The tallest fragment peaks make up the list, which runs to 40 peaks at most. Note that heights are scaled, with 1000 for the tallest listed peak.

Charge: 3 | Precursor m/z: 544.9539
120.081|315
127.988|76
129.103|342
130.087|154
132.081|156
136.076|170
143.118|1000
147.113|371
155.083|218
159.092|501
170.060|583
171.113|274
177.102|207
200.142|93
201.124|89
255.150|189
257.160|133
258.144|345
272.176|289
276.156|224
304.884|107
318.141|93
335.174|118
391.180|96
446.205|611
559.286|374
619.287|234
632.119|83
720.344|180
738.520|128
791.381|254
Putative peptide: GLPGYQILATDIDEK [confident]
Calculated monoisotopic mass: 1631.8407 Da
Error: -0.5 ppm
Matched intensity: 58%
Bonds covered: 6 of 14
Species: Bacillus subtilis
Precursor neutral mass: 1631.840 Da
Annotation:
a2: 143.12
internal-PGYQ: 446.21
internal-PGYQI: 559.29
y1: 147.11
y2-H2O: 258.14
y1-H2O: 129.10
b2: 171.11
y7: 791.38
y2: 276.16
internal-PG: 155.08
y6: 720.34
imm(Y): 136.08
y1-NH3: 130.09
y3: 391.18

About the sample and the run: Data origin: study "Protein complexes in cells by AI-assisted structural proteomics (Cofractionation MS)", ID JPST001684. Source species: Bacillus subtilis subsp. subtilis str. 168. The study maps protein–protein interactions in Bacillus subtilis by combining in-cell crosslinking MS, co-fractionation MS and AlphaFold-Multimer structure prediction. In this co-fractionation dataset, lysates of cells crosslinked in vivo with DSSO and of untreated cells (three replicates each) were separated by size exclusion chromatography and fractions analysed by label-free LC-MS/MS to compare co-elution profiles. The sample: strain: 168. Proteins were subjected to digestion with trypsin. Instrument of acquisition: Q Exactive.